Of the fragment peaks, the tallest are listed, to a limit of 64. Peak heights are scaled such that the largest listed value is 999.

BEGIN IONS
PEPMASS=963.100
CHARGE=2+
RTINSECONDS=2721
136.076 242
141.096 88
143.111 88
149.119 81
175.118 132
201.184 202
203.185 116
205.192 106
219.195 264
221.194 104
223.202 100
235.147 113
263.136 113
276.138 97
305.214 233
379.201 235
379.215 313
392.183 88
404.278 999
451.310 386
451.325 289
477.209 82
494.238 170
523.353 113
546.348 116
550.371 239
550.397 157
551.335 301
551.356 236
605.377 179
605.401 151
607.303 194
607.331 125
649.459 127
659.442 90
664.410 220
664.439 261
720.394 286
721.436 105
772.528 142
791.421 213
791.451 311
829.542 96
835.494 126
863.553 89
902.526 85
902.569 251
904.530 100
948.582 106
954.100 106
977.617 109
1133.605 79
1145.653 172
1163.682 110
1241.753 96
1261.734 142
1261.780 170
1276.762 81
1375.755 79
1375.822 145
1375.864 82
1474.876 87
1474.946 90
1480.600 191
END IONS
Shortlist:
#1 [+304.2054]-VFIGNLNTLVVK[+304.2054], probability 0.99
Calculated mass: 1924.1971 Da | Organism: Felis catus | Neutral mass: 1924.185 Da
Annotated peaks:
- 451.325: y1
- 550.397: y2
- 649.459: y3
- 977.617: y6
- 1261.780: y9
- 404.278: b1
- 551.356: b2
- 664.439: b3
- 835.494: b5
- 948.582: b6
- 1163.682: b8
- 1276.762: b9
- 1375.822: b10
- 1474.876: b11
- 1145.653: b8-H2O
- 523.353: a2
- 954.100: parent-H2O++
- 305.214: intact tag

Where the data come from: The sample was taken from Felis catus. Recorded for this sample: time: 7 days post-infection. The peptides come from proteins digested with trypsin. Mass spectrometer used: TripleTOF 5600.